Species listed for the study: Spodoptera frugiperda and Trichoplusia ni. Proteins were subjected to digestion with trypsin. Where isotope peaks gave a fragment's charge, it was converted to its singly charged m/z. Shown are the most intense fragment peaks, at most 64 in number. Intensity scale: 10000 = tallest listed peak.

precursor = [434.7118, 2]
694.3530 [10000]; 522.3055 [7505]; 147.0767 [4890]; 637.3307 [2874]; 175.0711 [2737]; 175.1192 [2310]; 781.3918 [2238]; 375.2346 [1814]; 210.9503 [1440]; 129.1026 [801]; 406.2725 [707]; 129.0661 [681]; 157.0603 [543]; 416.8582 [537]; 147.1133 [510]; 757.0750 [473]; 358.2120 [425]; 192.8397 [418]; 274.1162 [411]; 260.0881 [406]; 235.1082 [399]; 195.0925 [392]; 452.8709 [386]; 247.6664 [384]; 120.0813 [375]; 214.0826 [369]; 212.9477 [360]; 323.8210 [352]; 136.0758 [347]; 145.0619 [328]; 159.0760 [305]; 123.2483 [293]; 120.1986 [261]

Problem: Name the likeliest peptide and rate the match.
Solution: SSGDFSLR
Reliability: secure

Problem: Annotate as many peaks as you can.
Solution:
| m/z | ion |
|---|---|
| 120.0813 | imm F |
| 145.0619 | internal SG |
| 147.0767 | a2 |
| 157.0603 | b2-H2O |
| 175.0711 | b2 |
| 175.1192 | y1 |
| 214.0826 | b3-H2O |
| 235.1082 | internal FS |
| 260.0881 | internal SGD |
| 358.2120 | y3-NH3 |
| 375.2346 | y3 |
| 522.3055 | y4 |
| 637.3307 | y5 |
| 694.3530 | y6 |
| 781.3918 | y7 |

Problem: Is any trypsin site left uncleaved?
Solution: The peptide contains none.

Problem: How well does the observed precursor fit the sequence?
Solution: Calc. m/z 434.7116, error +0.5 ppm.

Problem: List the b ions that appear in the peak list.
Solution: b2.

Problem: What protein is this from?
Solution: NADH dehydrogenase [ubiquinone] 1 alpha subcomplex subunit 8 (LOC113504103, A0A7E5WMV1, Trichoplusia ni), residues 94 to 101.